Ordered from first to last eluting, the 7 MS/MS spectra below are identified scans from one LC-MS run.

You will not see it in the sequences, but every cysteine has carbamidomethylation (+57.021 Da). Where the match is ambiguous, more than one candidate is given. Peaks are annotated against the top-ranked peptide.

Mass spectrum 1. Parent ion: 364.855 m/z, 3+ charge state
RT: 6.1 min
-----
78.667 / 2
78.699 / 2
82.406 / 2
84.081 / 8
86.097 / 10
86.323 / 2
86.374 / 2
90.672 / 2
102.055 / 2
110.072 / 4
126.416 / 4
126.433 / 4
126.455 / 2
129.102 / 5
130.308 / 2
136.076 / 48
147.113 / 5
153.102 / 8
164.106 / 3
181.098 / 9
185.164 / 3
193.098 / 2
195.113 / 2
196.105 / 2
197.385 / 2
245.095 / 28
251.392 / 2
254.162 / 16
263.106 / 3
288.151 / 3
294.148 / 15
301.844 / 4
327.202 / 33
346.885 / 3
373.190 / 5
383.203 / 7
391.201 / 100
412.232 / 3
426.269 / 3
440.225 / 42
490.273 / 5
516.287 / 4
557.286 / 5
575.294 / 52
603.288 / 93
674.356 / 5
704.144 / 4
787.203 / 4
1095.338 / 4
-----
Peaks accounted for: [(147.113, "y1 +K"), (294.148, "y2 +M[Oxidation]"), (391.201, "y3 +P"), (196.105, "y3++"), (490.273, "y4 +V"), (254.162, "b2 +RP"), (383.203, "b3 +E"), (440.225, "b4 +G"), (603.288, "b5 +Y"), (129.102, "y1-H2O"), (327.202, "y3-CH4SO"), (373.190, "y3-H2O"), (164.106, "y3-CH4SO++"), (426.269, "y4-CH4SO"), (412.232, "a4"), (575.294, "a5"), (245.095, "PM[Oxidation] internal"), (84.081, "Imm-K-NH3"), (102.055, "Imm-E"), (136.076, "Imm-Y")]
Shortlist:
1. RPEGYVPM[Oxidation]K, almost certain, 99%
Neutral mass: 1091.543 Da
Residues the ladder does not order: R1-P2

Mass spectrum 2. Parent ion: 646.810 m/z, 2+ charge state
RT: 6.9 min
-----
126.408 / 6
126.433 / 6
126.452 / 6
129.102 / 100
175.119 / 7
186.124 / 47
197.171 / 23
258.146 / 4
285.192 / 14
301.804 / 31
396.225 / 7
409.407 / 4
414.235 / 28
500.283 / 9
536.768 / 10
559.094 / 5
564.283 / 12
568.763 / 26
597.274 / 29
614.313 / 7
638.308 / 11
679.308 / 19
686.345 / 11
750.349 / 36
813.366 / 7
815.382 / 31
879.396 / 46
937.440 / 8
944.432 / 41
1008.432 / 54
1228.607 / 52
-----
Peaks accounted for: [(175.119, "y1 +R"), (564.283, "y4 +EM[Oxidation]I"), (679.308, "y5 +D"), (750.349, "y6 +A"), (879.396, "y7 +E"), (1008.432, "y8 +E"), (568.763, "y9++ +K"), (597.274, "y10++ +G"), (285.192, "b3 +VGK"), (414.235, "b4 +E"), (614.313, "b6 +EA"), (500.283, "y4-CH4SO"), (686.345, "y6-CH4SO"), (944.432, "y8-CH4SO"), (536.768, "y9-CH4SO++"), (396.225, "b4-H2O"), (129.102, "a2"), (638.308, "precursor-NH3++"), (186.124, "GK internal"), (258.146, "KE internal")]
Shortlist:
1. VGKEEADEM[Oxidation]IR, almost certain, 99%
Neutral mass: 1291.605 Da
Residues the ladder does not order: E8-I10

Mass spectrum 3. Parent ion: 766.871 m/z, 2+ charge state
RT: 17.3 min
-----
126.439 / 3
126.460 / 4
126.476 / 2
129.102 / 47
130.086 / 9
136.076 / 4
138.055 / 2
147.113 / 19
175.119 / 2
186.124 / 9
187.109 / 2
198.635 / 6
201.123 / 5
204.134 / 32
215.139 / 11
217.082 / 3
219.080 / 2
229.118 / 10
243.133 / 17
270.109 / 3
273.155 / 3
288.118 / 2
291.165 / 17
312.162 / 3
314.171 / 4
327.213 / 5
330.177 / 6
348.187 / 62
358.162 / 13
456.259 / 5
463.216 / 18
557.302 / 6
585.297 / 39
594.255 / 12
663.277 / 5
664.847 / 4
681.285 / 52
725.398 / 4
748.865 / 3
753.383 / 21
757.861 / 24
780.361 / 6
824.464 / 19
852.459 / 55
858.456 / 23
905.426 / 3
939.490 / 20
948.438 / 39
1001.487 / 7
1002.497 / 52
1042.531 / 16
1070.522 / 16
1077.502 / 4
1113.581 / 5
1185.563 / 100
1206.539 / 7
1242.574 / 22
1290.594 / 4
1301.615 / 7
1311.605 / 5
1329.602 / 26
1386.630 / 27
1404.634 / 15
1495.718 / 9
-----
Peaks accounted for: [(147.113, "y1 +K"), (204.134, "y2 +G"), (291.165, "y3 +S"), (348.187, "y4 +G"), (463.216, "y5 +D"), (594.255, "y6 +M"), (681.285, "y7 +S"), (780.361, "y8 +V"), (948.438, "y10 +PA"), (1077.502, "y11 +E"), (1206.539, "y12 +E"), (327.213, "b3 +LGR"), (456.259, "b4 +E"), (585.297, "b5 +E"), (753.383, "b7 +PA"), (852.459, "b8 +V"), (939.490, "b9 +S"), (1070.522, "b10 +M"), (1185.563, "b11 +D"), (1242.574, "b12 +G"), (1329.602, "b13 +S"), (1386.630, "b14 +G"), (129.102, "y1-H2O"), (130.086, "y1-NH3"), (186.124, "y2-H2O"), (187.109, "y2-NH3"), (273.155, "y3-H2O"), (330.177, "y4-H2O"), (663.277, "y7-H2O"), (1311.605, "b13-H2O"), (557.302, "a5"), (725.398, "a7"), (824.464, "a8"), (1042.531, "a10"), (1301.615, "a13"), (757.861, "precursor-H2O++"), (219.080, "SM internal")]
Shortlist:
1. LGREEPAVSMDGSGK, almost certain, 99%
Neutral mass: 1531.727 Da
Residues the ladder does not order: L1-R3, P6-A7

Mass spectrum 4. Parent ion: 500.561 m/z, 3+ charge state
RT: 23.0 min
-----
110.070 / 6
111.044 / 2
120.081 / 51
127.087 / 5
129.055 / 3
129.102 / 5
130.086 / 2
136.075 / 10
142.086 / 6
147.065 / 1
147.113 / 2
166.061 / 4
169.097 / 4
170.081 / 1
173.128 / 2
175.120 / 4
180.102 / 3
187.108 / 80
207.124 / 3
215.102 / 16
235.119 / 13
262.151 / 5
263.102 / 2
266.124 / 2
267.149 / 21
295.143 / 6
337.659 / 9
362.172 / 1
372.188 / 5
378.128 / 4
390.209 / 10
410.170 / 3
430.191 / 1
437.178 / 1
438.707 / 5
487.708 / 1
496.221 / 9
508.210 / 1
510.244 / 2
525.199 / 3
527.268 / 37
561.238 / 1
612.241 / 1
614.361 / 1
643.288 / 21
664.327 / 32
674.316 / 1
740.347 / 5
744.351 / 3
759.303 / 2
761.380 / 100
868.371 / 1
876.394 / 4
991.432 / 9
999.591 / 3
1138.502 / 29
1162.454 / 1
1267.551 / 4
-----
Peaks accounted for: [(175.120, "y1 +R"), (262.151, "y2 +S"), (390.209, "y3 +Q"), (527.268, "y4 +H"), (664.327, "y5 +H"), (761.380, "y6 +P"), (438.707, "y7++ +D"), (991.432, "y8 +D"), (496.221, "y8++"), (1138.502, "y9 +F"), (643.288, "y10++ +F"), (215.102, "b2 +DV"), (362.172, "b3 +F"), (510.244, "y4-NH3"), (744.351, "y6-NH3"), (372.188, "y6-H2O++"), (430.191, "y7-NH3++"), (487.708, "y8-NH3++"), (561.238, "y9-NH3++"), (1267.551, "y10-H2O"), (187.108, "a2"), (207.124, "PH-CO internal"), (235.119, "PH internal"), (263.102, "FD internal"), (266.124, "HQ internal"), (267.149, "FF-CO internal"), (295.143, "FF internal"), (378.128, "FDD internal"), (410.170, "FFD internal"), (525.199, "FFDD internal"), (110.070, "Imm-H"), (120.081, "Imm-F")]
Shortlist:
1. DVFFDDPHHQSR, almost certain, 99%
Neutral mass: 1498.661 Da
Residues the ladder does not order: D1-V2

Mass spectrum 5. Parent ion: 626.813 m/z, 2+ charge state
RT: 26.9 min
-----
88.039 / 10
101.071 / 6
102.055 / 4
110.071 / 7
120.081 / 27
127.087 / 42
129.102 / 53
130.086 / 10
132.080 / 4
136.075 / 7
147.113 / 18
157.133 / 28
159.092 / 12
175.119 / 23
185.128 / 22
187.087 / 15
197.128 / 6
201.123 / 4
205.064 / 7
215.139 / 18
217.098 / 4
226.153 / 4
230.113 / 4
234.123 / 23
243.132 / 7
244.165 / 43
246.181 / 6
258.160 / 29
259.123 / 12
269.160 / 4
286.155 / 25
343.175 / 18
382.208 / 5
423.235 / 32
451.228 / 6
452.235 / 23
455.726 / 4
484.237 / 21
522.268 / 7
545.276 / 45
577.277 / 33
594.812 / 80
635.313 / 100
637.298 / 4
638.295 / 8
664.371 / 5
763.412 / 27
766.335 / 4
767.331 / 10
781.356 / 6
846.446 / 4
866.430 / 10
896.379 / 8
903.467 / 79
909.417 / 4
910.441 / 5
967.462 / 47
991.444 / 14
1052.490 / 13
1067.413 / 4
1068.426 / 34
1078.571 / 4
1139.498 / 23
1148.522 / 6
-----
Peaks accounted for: [(175.119, "y1 +R"), (423.235, "y3 +FT"), (635.313, "y5 +PD"), (763.412, "y6 +K"), (382.208, "y6++"), (910.441, "y7 +M[Oxidation]"), (455.726, "y7++"), (967.462, "y8 +G"), (484.237, "y8++"), (577.277, "y9++ +W"), (286.155, "b2 +VW"), (343.175, "b3 +G"), (846.446, "y7-CH4SO"), (903.467, "y8-CH4SO"), (452.235, "y8-CH4SO++"), (545.276, "y9-CH4SO++"), (258.160, "a2"), (594.812, "precursor-CH4SO++"), (88.039, "Imm-D"), (120.081, "Imm-F"), (159.092, "Imm-W")]
Shortlist:
1. VWGM[Oxidation]KPDFTR, almost certain, 99%
Neutral mass: 1251.611 Da
Residues the ladder does not order: P6-D7, F8-T9

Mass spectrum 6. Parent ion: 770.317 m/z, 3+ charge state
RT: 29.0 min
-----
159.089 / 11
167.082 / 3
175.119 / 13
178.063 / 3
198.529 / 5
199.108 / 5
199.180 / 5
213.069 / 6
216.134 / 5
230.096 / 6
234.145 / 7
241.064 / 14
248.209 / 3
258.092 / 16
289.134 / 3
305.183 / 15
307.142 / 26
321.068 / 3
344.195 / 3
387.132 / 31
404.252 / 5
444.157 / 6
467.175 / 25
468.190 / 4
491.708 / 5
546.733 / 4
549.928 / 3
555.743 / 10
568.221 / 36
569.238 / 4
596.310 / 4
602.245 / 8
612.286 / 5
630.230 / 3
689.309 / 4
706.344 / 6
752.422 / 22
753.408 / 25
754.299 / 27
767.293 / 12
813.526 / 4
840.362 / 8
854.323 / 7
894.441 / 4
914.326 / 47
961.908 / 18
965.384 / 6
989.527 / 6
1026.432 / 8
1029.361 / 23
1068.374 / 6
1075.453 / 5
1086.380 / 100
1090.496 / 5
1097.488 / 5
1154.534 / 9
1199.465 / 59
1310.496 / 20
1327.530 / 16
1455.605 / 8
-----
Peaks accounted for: [(307.142, "y2 +CK"), (467.175, "y3 +C"), (568.221, "y4 +T"), (754.299, "y5 +W"), (914.326, "y6 +C"), (1029.361, "y7 +D"), (1086.380, "y8 +G"), (1199.465, "y9 +L"), (1327.530, "y10 +Q"), (1455.605, "y11 +K"), (840.362, "y13++ +HS"), (961.908, "y15++ +GW"), (1026.432, "y16++ +E"), (258.092, "b2 +CP"), (387.132, "b3 +E"), (444.157, "b4 +G"), (630.230, "b5 +W"), (767.293, "b6 +H"), (854.323, "b7 +S"), (491.708, "b8++ +K"), (555.743, "b9++ +Q"), (612.286, "b10++ +L"), (289.134, "y2-H2O"), (1068.374, "y8-H2O"), (1310.496, "y10-NH3"), (965.384, "b8-NH3"), (546.733, "b9-H2O++"), (689.309, "b12-H2O++"), (230.096, "a2"), (216.134, "SK internal"), (321.068, "CC internal"), (344.195, "SKQ internal"), (159.089, "Imm-W")]
Shortlist:
1. CPEGWHSKQLGDCWTCCK, almost certain, 99%
Neutral mass: 2307.929 Da
Residues the ladder does not order: C1-P2, C17-K18

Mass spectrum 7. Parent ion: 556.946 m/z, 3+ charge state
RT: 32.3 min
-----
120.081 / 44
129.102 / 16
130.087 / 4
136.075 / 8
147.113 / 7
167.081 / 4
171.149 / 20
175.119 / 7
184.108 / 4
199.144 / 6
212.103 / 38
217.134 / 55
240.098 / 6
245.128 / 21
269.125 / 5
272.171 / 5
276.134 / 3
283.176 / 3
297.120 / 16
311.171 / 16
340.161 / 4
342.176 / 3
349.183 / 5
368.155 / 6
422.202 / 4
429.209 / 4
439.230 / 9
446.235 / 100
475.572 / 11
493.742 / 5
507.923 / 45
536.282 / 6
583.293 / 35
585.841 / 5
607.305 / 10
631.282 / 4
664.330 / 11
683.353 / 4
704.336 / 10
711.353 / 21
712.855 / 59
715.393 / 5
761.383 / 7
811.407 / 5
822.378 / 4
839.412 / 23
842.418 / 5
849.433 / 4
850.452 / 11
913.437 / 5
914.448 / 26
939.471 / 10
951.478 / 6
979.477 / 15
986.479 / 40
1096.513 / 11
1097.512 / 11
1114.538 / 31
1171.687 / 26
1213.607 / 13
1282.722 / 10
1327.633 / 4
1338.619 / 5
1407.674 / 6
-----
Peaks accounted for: [(175.119, "y1 +R"), (349.183, "y3 +SS"), (446.235, "y4 +P"), (583.293, "y5 +H"), (711.353, "y6 +Q"), (839.412, "y7 +Q"), (986.479, "y8 +F"), (493.742, "y8++"), (1114.538, "y9 +Q"), (1213.607, "y10 +V"), (607.305, "y10++"), (664.330, "y11++ +N"), (712.855, "y12++ +P"), (475.572, "y12+++"), (761.383, "y13++ +P"), (507.923, "y13+++"), (245.128, "b2 +FP"), (683.353, "b6"), (1407.674, "b12"), (704.336, "b12++"), (429.209, "y4-NH3"), (822.378, "y7-NH3"), (1097.512, "y9-NH3"), (217.134, "a2"), (184.108, "PN-CO internal"), (212.103, "PN internal"), (276.134, "QF internal"), (311.171, "PNV internal"), (342.176, "NVQ internal"), (439.230, "PNVQ internal"), (536.282, "PPNVQ internal"), (120.081, "Imm-F")]
Shortlist:
1. FPPNVQFQQHPSSR, almost certain, 99%
Neutral mass: 1667.816 Da
Residues the ladder does not order: none

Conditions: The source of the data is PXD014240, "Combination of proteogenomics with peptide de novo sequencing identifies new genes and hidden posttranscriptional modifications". Organism(s): Sordaria macrospora. The sample: strain: R19027 (wild type); genotype: wild type; genome: PRJNA391581; material: mycelium; time: 7 days; medium: BMM liquid medium; method: trypsin digestion, pH 8. Protease used: trypsin.